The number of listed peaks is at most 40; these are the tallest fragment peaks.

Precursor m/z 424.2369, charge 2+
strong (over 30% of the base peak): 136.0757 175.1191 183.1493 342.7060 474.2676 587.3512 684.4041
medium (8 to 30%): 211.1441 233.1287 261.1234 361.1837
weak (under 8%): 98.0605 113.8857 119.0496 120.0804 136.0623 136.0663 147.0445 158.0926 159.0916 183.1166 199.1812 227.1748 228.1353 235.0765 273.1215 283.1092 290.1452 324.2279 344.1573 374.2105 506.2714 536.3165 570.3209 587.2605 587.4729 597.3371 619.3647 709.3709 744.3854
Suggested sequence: YPLLADR (0.99)
Molecular formula: C39H62N10O11
Theoretical neutral mass: 846.4600 Da
Precursor mass error: -0.8 ppm
Bonds covered: 6 of 6
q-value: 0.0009
Peak assignments: 136.0757 -> immonium Y; 158.0926 -> y1-NH3+; 175.1191 -> y1+; 183.1493 -> int PL-CO; 199.1812 -> int LL-CO; 211.1441 -> int PL; 227.1748 -> int LL; 233.1287 -> a2+; 261.1234 -> b2+; 273.1215 -> y2-NH3+; 290.1452 -> y2+; 324.2279 -> int PLL; 342.7060 -> y6++; 344.1573 -> y3-NH3+; 361.1837 -> y3+; 374.2105 -> b3+; 474.2676 -> y4+; 570.3209 -> y5-NH3+; 587.3512 -> y5+; 684.4041 -> y6+

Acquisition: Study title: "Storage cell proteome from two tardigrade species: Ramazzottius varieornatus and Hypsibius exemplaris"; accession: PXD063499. The study's record names Ramazzottius varieornatus and Hypsibius exemplaris. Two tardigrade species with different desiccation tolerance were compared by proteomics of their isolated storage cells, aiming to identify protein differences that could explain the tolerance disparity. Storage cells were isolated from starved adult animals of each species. Recorded for this sample: material: storage cells; treatment: starved 48 h. enzyme=trypsin. Instrument and fragmentation method: Orbitrap Exploris 480, HCD.